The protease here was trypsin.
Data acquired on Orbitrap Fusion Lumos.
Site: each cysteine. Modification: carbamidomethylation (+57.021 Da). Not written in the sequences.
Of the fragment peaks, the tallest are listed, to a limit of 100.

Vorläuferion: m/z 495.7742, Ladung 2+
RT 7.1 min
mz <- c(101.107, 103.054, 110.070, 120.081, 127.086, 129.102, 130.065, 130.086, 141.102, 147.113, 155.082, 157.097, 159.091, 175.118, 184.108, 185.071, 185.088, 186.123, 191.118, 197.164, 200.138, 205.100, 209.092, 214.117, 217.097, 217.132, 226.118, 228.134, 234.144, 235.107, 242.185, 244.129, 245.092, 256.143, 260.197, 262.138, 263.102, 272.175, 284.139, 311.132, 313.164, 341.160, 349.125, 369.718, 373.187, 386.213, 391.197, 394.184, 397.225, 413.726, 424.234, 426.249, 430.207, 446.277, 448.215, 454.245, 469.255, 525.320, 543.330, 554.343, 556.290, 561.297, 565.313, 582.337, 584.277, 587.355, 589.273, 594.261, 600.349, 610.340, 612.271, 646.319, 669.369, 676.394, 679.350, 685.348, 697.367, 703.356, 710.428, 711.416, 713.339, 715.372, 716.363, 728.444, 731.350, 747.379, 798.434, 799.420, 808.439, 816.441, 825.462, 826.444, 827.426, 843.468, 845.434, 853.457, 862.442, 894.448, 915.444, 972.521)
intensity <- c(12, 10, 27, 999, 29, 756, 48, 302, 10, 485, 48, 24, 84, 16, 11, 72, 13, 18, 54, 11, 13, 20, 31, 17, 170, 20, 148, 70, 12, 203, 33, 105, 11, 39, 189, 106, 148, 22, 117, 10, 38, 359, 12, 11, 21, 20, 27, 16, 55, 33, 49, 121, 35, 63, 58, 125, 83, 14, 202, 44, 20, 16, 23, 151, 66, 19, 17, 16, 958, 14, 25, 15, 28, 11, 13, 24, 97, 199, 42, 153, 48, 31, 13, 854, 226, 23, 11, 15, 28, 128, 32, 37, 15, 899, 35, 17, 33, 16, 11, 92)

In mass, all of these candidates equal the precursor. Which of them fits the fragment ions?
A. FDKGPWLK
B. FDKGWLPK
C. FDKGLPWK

FDKGPWLK, listed as A. b and y ions matched: 11 for A, 9 for B and 9 for C.

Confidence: 99%
Peaks accounted for: 120.081 is imm(F), 600.349 is y5, 843.468 is y7, 728.444 is y6, 129.102 is y1-H2O, 147.113 is y1, 341.160 is internal GPW, 130.086 is y1-NH3, 731.350 is b6, 235.107 is a2, 543.330 is y4, 703.356 is a6, 260.197 is y2, 711.416 is y6-NH3, 263.102 is b2, 454.245 is internal GPWL, 284.139 is internal PW, 244.129 is internal DK, 159.091 is imm(W), 469.255 is internal KGPW, 446.277 is y3, 448.215 is b4, 397.225 is internal PWL, 713.339 is b6-H2O, 155.082 is internal GP, 256.143 is internal PW-CO, 826.444 is y7-NH3, 430.207 is b4-H2O, 413.726 is y7-NH3^2+, 242.185 is y2-H2O, 825.462 is y7-H2O, 127.086 is internal GP-CO, 391.197 is b3, 373.187 is b3-H2O, 186.123 is internal KG, 525.320 is y4-H2O, 101.107 is imm(K), 245.092 is b2-H2O